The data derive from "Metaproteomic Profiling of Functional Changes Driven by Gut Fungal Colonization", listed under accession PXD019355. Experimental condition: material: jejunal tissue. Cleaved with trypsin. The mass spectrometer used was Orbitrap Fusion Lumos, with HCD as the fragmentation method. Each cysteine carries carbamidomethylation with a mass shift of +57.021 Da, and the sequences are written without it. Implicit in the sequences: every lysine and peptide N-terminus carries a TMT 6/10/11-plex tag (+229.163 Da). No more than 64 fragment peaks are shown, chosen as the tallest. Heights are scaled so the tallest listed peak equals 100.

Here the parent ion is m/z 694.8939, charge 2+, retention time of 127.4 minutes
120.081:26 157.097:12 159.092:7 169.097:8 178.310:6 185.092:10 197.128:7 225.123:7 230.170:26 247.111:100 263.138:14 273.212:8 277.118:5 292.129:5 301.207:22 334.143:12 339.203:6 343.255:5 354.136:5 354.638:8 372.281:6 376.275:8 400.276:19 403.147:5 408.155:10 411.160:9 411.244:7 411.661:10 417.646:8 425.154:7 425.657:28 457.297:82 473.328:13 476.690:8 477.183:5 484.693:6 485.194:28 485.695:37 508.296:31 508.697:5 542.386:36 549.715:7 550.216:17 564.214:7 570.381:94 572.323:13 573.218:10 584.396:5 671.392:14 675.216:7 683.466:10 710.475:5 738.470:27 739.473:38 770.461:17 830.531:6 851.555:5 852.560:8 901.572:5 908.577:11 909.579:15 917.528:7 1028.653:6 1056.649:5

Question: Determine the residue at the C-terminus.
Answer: The residue is methionine (M).

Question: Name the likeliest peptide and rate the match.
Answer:
  AVGIPALGFSPM (99%)

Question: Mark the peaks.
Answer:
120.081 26 imm(F)
157.097 12 int(VG)
159.092 7 none
169.097 8 int(PA)
178.310 6 none
185.092 10 int(SP)
197.128 7 none
225.123 7 none
230.170 26 cleaved tag
247.111 100 y(2)
263.138 14 none
273.212 8 a(1)
277.118 5 none
292.129 5 int(GFS)
301.207 22 b(1)
334.143 12 y(3)
339.203 6 int(GIPA)
343.255 5 none
354.136 5 none
354.638 8 none
372.281 6 a(2)
376.275 8 none
400.276 19 b(2)
403.147 5 none
408.155 10 none
411.160 9 none
411.244 7 none
411.661 10 none
417.646 8 none
425.154 7 none
425.657 28 none
457.297 82 b(3)
473.328 13 none
476.690 8 none
477.183 5 none
484.693 6 none
485.194 28 none
485.695 37 none
508.296 31 none
508.697 5 none
542.386 36 a(4)
549.715 7 none
550.216 17 none
564.214 7 none
570.381 94 b(4)
572.323 13 none
573.218 10 none
584.396 5 none
671.392 14 none
675.216 7 none
683.466 10 none
710.475 5 a(6)
738.470 27 b(6)
739.473 38 none
770.461 17 none
830.531 6 none
851.555 5 b(7)
852.560 8 none
901.572 5 none
908.577 11 b(8)
909.579 15 none
917.528 7 none
1028.653 6 none
1056.649 5 none

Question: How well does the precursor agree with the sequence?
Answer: Theory gives m/z 694.8941; the error is then -0.3 ppm.